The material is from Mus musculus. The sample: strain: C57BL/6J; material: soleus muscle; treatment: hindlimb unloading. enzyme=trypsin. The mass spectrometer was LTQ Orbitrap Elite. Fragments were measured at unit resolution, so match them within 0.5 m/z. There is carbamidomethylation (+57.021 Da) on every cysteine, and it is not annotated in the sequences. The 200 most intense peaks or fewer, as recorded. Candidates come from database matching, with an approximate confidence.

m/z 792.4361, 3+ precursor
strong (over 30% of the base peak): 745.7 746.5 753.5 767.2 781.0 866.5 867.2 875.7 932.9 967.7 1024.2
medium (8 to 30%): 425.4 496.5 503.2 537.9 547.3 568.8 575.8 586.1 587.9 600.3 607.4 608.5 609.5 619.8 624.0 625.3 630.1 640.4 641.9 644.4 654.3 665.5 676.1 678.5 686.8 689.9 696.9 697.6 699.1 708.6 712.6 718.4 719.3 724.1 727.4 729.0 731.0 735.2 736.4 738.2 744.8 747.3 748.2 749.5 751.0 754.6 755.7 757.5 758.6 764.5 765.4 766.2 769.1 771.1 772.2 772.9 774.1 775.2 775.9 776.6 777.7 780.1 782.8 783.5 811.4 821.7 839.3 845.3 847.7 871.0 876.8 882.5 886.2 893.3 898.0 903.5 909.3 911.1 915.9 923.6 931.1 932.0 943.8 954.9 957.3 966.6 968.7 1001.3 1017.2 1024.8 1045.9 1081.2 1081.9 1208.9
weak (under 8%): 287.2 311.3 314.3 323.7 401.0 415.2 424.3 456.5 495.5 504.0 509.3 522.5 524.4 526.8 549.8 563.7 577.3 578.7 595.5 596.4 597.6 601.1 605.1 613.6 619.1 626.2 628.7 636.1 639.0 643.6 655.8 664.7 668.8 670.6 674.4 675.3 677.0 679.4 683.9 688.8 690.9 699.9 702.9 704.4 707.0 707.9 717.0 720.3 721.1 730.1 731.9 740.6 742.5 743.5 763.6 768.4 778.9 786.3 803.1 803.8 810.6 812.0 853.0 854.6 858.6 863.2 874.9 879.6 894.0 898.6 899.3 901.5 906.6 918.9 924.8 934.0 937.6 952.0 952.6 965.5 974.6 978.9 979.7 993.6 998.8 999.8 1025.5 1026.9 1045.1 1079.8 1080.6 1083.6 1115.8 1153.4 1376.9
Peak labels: -
Possible peptides: not identified
Measured neutral mass: 2374.286 Da